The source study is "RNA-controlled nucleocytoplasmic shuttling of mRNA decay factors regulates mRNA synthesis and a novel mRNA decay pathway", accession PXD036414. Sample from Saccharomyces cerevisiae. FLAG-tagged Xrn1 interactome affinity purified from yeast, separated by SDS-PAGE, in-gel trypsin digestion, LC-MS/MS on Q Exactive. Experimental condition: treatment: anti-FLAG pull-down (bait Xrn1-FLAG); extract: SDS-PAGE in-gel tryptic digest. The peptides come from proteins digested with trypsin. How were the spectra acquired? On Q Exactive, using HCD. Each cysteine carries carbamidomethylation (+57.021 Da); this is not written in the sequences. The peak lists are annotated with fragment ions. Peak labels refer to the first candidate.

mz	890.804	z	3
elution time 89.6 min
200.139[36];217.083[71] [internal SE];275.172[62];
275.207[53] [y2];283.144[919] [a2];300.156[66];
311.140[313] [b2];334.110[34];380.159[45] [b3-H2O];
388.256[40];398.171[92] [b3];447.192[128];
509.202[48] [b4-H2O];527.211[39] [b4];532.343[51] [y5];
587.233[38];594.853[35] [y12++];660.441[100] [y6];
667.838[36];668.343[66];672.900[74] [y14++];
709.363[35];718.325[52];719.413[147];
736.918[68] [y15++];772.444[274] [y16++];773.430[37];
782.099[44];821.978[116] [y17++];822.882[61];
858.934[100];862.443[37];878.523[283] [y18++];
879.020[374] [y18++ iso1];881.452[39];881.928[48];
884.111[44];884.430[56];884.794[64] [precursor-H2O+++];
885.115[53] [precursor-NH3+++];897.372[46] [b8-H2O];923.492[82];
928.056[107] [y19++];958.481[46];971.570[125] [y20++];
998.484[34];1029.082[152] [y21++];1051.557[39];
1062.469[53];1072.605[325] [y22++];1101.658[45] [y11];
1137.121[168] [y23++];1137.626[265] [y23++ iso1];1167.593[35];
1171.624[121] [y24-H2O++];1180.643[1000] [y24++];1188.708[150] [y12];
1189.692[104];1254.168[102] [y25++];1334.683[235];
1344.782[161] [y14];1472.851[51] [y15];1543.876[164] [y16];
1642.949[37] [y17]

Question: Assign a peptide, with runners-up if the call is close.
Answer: YFSESDSVLVAQGVSGAVVDKGSIKK (confidence 99%)

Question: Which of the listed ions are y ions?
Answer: y2, y5, y6, y11, y12, y14, y15, y16, y17, y18, y19, y20, y21, y22, y23, y24 and y25.

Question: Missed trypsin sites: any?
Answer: 2 skipped, after K21 and K25.